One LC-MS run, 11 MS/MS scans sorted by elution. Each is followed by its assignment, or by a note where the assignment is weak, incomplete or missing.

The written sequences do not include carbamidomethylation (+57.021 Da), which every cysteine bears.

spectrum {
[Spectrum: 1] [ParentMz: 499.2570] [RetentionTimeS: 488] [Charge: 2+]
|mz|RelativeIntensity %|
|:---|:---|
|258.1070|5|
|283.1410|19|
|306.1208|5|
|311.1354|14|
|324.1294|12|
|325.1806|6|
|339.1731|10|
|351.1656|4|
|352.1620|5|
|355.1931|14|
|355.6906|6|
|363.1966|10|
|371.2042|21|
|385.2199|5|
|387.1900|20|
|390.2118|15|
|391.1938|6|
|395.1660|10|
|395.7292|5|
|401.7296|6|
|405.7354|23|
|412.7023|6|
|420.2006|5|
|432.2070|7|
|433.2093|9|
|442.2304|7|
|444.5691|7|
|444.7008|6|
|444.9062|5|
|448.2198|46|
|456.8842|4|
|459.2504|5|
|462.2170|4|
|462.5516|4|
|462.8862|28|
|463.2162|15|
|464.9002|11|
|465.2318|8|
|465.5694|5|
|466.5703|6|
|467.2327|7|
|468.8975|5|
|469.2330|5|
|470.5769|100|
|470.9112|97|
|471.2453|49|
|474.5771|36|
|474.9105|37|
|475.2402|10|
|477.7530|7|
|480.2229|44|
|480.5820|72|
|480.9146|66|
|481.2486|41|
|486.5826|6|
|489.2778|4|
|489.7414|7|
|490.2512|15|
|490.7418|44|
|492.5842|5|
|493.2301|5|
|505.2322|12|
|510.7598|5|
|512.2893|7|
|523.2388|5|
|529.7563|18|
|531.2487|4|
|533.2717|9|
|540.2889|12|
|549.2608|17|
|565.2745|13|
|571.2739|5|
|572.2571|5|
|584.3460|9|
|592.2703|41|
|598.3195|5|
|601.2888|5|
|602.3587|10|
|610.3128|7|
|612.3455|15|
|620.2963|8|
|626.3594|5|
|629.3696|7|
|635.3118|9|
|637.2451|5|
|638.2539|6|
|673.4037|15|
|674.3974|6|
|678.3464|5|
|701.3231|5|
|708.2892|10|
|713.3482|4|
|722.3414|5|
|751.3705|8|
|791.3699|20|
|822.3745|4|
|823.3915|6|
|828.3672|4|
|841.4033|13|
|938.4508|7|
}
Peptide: RYVSESTR, tentative, 60%
Peak identities: 363.1966: y3; 490.2512: parent-H2O^2; 490.7418: parent-NH3^2; 635.3118: b5; 678.3464: y6; 722.3414: b6; 823.3915: b7; 841.4033: y7

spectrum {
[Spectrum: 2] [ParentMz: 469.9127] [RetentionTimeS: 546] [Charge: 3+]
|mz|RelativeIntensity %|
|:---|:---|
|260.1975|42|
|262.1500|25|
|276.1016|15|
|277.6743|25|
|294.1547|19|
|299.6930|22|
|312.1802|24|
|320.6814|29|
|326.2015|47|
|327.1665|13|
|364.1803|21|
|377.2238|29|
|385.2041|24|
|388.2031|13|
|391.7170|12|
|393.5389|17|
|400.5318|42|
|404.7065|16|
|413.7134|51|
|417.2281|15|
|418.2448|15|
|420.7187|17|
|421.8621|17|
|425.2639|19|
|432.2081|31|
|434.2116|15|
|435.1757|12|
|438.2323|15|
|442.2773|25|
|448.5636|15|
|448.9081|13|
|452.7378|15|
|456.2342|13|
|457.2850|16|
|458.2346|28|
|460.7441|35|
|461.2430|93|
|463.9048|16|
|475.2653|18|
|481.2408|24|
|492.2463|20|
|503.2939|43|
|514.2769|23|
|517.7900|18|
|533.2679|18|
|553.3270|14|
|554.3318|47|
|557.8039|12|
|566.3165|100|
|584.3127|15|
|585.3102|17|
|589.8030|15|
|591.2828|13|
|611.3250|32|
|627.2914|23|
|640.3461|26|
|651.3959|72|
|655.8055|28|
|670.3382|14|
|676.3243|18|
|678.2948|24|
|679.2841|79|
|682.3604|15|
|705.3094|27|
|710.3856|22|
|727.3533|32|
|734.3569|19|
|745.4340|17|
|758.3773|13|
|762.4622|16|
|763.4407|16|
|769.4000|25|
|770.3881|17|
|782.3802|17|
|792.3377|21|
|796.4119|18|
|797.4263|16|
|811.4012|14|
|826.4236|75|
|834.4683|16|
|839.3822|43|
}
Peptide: RPYPPGQHGATAR, tentative, 55%
Peak identities: 417.2281: b3; 418.2448: y4; 458.2346: y5-NH3; 463.9048: parent-H2O^3; 475.2653: y5; 514.2769: b4; 611.3250: b5; 796.4119: b7

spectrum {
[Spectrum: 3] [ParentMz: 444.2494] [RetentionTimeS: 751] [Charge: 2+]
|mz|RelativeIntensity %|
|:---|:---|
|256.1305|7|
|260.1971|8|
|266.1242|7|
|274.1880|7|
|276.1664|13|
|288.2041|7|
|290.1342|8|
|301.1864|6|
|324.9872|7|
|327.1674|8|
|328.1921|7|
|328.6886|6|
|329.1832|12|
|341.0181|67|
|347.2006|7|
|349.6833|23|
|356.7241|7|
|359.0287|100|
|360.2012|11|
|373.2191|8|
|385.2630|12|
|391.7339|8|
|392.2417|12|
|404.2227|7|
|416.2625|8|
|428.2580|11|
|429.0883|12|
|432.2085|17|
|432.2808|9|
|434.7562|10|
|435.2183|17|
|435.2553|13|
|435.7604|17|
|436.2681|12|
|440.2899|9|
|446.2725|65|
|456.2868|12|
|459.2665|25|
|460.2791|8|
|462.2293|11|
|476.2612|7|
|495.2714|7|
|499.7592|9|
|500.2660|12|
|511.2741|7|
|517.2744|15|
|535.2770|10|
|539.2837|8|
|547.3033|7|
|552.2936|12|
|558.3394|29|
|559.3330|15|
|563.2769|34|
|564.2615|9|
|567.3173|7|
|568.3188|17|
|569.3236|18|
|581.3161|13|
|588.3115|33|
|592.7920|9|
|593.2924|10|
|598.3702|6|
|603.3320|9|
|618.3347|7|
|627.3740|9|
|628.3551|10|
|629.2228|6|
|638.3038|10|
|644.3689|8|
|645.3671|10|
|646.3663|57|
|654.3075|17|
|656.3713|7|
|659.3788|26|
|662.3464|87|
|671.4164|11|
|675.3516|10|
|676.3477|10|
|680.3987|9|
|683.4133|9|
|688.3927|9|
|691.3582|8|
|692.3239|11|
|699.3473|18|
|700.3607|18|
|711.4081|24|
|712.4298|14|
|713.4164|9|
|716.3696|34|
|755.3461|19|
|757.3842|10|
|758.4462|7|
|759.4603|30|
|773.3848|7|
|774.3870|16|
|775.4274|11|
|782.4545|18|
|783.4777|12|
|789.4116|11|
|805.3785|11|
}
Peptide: ELSAAAGLR, leaning, 65%
Peak identities: 288.2041: y2; 328.1921: y3-NH3; 416.2625: y4; 558.3394: y6; 645.3671: y7; 758.4462: y8

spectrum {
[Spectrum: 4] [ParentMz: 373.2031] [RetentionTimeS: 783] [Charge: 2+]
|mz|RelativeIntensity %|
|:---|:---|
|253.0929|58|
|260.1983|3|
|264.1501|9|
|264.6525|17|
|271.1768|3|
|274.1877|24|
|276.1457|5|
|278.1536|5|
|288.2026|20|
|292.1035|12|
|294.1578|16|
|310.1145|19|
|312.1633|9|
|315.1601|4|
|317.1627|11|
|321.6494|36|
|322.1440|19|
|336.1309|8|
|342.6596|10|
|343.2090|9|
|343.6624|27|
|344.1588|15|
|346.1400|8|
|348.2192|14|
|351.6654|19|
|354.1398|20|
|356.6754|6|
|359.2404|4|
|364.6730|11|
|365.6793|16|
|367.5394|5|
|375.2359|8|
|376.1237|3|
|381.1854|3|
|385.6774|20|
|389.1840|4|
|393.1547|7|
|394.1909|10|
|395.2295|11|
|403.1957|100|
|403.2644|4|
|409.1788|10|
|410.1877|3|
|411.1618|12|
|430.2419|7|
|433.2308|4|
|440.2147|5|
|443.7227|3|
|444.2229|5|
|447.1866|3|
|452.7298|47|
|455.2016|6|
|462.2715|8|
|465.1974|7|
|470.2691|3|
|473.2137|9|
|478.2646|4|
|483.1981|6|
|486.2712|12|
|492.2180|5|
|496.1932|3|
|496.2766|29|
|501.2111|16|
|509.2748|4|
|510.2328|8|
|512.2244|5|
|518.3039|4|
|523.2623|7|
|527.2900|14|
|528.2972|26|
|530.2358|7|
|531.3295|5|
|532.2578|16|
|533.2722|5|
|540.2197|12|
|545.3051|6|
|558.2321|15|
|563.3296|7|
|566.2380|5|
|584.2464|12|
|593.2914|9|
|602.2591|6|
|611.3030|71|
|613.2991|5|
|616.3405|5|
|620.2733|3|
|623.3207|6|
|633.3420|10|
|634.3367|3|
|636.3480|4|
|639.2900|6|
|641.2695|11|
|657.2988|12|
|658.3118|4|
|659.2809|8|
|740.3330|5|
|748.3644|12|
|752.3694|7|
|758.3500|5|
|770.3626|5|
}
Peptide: unknown

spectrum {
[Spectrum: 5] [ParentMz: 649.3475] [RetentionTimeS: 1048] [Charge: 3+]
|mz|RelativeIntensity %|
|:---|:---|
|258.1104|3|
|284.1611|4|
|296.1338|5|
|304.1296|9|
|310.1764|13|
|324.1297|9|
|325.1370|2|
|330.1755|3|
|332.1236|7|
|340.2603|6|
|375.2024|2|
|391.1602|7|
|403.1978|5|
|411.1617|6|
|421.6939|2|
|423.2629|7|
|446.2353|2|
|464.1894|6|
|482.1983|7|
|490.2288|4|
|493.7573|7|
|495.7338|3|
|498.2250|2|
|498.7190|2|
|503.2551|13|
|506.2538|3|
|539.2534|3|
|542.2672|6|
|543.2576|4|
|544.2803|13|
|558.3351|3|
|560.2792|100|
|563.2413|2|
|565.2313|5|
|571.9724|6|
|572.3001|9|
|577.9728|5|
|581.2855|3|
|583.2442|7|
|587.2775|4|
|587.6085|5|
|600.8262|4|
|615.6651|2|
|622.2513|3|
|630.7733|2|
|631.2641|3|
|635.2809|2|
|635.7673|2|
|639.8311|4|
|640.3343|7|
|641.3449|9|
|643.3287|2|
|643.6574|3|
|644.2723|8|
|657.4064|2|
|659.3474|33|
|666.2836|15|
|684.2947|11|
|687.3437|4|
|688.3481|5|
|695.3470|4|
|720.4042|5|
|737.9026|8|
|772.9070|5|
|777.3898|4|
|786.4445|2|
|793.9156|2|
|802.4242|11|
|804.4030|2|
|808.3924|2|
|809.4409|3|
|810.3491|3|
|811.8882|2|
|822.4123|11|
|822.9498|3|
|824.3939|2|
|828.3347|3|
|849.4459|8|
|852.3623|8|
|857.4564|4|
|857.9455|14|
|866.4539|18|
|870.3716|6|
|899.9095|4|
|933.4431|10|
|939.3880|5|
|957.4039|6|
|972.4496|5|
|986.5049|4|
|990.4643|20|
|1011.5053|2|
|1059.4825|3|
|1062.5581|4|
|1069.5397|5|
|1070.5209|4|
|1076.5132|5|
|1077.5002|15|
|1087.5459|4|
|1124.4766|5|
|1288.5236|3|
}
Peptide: TLQEGQKVEFEVTRGPK, leaning, 80%
Peak identities: 284.1611: y3-NH3; 558.3351: y5; 577.9728: y15^3; 615.6651: y16^3; 657.4064: y6; 737.9026: y13^2; 786.4445: y7; 793.9156: y14-NH3^2; 802.4242: y14^2; 857.4564: y15-H2O^2; 857.9455: y15-NH3^2; 866.4539: y15^2; 1062.5581: y9

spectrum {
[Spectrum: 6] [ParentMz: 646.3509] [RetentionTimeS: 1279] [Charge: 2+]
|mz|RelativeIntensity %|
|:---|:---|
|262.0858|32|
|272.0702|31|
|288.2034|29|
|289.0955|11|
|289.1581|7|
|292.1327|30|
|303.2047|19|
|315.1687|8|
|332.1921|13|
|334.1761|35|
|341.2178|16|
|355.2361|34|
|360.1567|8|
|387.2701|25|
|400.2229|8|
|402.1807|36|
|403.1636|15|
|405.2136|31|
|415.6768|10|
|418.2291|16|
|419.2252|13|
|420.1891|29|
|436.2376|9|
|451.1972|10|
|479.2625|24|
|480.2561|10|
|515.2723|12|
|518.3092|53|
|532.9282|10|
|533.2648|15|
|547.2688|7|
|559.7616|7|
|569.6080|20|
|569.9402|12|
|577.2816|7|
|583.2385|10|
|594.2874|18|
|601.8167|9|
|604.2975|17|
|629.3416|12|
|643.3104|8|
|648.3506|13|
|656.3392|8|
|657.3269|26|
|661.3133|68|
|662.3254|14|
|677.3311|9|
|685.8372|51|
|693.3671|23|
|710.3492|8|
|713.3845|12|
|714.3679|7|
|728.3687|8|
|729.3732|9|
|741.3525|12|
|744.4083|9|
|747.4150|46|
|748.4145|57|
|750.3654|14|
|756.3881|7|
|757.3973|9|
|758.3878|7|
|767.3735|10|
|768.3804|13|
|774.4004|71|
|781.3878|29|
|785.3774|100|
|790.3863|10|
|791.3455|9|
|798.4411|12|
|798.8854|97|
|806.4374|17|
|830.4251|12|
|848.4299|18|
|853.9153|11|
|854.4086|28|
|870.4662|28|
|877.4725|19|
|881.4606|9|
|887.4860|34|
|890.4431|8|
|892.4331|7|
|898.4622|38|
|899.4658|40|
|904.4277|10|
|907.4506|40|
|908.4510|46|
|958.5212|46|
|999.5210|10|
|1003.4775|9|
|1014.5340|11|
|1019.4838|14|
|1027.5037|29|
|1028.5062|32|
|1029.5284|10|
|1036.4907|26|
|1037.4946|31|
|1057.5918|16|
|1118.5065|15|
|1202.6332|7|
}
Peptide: no confident match
Part of the spectrum fits: EIREEAGIECTQMVLR (3+, m/z 645.32): 288.2034: y2; 387.2701: y3; 518.3092: y4; 747.4150: y6; 785.3774: b7; 898.4622: b8; 907.4506: y7; 1027.5037: b9; 1036.4907: y8

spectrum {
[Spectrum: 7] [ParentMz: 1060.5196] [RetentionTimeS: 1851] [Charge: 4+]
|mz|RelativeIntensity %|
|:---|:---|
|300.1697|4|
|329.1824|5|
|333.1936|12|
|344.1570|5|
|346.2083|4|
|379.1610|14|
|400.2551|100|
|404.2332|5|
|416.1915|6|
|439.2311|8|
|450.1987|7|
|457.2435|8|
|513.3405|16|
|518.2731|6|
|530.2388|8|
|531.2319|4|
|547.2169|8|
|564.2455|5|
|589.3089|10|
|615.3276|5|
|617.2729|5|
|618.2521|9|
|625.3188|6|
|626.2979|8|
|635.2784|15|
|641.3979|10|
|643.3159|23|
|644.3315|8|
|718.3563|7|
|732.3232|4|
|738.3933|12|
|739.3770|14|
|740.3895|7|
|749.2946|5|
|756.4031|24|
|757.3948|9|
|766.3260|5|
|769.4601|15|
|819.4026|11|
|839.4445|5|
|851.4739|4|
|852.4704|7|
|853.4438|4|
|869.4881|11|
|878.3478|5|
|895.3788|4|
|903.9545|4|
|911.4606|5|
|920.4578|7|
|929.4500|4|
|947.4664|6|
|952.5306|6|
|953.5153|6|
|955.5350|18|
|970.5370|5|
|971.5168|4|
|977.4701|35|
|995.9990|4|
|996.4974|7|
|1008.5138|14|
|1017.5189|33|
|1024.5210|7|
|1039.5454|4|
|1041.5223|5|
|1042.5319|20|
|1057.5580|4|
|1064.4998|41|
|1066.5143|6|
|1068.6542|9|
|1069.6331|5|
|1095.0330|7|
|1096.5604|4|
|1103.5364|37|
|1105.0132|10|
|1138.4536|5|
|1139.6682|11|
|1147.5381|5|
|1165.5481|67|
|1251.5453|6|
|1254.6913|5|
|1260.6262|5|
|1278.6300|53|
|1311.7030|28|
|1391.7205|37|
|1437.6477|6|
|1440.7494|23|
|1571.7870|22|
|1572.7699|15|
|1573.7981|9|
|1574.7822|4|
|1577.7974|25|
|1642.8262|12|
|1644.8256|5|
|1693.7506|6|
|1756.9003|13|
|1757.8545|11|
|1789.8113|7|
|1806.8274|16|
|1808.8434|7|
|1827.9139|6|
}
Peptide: none found

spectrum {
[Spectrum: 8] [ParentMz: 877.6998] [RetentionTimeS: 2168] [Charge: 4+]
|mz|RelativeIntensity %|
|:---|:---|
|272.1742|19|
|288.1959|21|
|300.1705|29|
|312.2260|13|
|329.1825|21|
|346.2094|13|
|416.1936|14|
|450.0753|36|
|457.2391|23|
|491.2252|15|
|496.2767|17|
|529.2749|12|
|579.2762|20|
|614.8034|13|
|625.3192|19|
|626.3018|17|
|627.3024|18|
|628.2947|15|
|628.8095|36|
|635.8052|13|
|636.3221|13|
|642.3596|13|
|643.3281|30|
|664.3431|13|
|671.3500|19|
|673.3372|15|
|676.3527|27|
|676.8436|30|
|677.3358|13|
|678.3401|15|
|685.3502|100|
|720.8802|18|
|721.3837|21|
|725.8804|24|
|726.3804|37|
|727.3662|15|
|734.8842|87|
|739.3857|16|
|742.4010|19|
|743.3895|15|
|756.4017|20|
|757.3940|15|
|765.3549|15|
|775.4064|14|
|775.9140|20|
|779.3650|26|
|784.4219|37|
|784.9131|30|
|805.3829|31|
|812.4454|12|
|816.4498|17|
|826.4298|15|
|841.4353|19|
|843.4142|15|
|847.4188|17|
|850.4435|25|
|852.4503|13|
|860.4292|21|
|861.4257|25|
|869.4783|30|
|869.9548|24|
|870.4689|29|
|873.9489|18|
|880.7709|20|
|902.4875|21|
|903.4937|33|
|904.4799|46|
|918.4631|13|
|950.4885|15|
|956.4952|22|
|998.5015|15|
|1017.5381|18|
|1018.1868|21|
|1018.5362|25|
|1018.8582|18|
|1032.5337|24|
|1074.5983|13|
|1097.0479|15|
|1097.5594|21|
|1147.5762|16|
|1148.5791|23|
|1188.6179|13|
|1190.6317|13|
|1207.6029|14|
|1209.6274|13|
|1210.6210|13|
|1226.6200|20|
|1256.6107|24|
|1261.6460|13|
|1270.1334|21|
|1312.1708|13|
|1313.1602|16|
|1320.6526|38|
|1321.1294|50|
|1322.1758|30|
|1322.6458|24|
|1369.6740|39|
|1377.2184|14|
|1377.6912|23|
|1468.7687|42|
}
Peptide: no confident match

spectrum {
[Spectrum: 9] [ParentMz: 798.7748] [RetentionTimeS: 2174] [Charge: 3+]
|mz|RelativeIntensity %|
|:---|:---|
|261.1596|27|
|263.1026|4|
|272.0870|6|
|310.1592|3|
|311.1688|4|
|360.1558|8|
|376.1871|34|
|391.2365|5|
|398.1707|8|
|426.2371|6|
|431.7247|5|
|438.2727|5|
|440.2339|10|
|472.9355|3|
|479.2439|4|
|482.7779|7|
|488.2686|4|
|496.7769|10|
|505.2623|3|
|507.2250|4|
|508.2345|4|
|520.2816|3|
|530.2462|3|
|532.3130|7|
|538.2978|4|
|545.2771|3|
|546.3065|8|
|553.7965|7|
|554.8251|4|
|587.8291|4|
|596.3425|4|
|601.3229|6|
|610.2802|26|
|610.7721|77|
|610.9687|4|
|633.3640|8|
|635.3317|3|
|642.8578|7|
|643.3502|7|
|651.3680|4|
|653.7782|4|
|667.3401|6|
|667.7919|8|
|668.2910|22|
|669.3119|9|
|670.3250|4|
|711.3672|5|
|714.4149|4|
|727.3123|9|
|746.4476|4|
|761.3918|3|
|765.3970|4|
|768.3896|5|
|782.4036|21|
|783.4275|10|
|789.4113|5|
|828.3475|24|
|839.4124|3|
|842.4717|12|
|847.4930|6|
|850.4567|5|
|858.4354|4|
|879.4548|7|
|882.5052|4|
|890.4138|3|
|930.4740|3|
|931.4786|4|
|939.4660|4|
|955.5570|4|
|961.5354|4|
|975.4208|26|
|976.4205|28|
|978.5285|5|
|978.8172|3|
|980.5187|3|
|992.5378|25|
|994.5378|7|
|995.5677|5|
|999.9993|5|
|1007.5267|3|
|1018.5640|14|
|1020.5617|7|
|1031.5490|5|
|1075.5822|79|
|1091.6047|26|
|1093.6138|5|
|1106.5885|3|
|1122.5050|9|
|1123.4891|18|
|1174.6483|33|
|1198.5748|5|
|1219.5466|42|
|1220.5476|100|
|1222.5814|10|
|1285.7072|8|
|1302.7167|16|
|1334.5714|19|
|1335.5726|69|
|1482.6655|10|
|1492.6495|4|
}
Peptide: no peptide assigned

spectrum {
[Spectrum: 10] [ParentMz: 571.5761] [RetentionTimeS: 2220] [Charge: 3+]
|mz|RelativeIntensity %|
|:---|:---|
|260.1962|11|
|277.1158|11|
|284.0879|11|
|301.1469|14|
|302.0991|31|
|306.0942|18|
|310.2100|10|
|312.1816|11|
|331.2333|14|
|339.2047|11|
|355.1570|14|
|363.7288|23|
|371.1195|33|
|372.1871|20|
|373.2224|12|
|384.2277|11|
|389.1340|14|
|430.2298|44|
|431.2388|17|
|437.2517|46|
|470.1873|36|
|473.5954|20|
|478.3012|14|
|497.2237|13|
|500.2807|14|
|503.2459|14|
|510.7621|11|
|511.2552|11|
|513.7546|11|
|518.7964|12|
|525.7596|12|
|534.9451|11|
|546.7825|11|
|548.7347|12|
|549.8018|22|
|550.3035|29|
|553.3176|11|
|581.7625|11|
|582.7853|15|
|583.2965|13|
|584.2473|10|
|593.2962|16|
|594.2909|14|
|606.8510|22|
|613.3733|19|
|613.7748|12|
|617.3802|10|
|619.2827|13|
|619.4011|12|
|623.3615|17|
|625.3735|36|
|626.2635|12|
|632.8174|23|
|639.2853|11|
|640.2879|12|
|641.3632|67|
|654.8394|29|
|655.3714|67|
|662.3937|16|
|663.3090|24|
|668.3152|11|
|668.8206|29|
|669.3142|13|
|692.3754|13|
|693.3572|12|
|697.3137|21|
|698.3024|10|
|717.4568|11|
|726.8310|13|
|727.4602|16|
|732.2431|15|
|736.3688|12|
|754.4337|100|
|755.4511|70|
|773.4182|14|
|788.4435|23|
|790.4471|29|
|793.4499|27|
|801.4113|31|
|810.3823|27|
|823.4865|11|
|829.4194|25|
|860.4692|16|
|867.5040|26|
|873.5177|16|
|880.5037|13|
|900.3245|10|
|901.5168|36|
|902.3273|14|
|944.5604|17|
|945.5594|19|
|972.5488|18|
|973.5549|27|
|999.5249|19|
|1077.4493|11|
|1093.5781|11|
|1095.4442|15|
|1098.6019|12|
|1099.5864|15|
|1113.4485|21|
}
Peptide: unidentified
Part of the spectrum fits: ILREEIFAPLVGLHVYPDAK (4+, m/z 570.82): 430.2298: y4; 593.2962: y5; 641.3632: b5; 829.4194: y7; 901.5168: b7; 972.5488: b8; 999.5249: y9

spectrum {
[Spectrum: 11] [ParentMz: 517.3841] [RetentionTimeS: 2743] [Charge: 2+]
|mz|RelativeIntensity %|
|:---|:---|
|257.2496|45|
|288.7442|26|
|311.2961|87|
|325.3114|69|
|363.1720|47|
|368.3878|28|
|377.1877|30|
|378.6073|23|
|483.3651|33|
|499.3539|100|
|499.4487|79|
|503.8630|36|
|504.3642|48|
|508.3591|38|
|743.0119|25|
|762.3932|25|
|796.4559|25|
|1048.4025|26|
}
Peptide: none found

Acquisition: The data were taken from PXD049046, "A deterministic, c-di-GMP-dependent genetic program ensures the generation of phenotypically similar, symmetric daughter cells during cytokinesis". Source organism: Myxococcus xanthus. The study asks how the diguanylate cyclase DmxA is recruited to the cell division site in Myxococcus xanthus and how its cytokinesis-timed c-di-GMP burst yields phenotypically similar daughter cells. Proximity labelling with miniTurbo-tagged baits (DmxA, FtsK) versus an sfGFP-miniTurbo control was used in cephalexin-treated cells to find divisome partners. Digestion protease: trypsin. Note that the data were acquired on Orbitrap Exploris 480 with HCD fragmentation.